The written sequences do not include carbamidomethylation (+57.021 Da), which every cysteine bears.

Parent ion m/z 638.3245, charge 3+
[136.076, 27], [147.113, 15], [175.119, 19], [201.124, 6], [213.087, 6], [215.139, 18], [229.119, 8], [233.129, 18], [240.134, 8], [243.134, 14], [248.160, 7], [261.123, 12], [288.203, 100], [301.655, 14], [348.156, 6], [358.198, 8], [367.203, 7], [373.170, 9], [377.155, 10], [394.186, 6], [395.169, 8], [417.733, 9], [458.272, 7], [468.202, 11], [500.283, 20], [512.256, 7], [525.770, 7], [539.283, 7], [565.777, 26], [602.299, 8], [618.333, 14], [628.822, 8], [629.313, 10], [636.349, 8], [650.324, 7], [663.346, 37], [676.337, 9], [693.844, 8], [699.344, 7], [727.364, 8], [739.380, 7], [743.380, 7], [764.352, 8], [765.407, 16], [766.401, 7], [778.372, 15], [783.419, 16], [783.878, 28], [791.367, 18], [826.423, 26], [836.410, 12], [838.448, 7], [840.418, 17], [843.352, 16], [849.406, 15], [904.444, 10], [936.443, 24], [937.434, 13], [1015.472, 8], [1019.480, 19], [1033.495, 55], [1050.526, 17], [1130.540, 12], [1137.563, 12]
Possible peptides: {"EQHKLFPPSADYPDLR": 0.99}
Mods: none | Formula: C87H129N23O26 | Calculated monoisotopic mass: 1911.9479 Da | Error: +2.0 ppm | Explained intensity: 51% | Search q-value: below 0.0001 | Protein match: Creatine kinase S-type, mitochondrial (Ckmt2, Q6P8J7) | Order not fixed by the main ion series: E1-H3, K4-L5, P13-D14
Fragment ions:
- 175.119: y1
- 288.203: y2
- 500.283: y4
- 663.346: y5
- 778.372: y6
- 849.406: y7
- 936.443: y8
- 1033.495: y9
- 1130.540: y10
- 565.777: y10++
- 395.169: b3
- 636.349: b5
- 783.419: b6
- 377.155: b3-H2O
- 618.333: b5-H2O
- 765.407: b6-H2O
- 201.124: int(DL-CO)
- 213.087: int(PD)
- 229.119: int(DL)
- 233.129: int(YP-CO)
- 261.123: int(YP)
- 136.076: imm Y

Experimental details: The sample analysed here came from Mus musculus. Cleaved with trypsin. Acquisition: HCD on Q Exactive HF.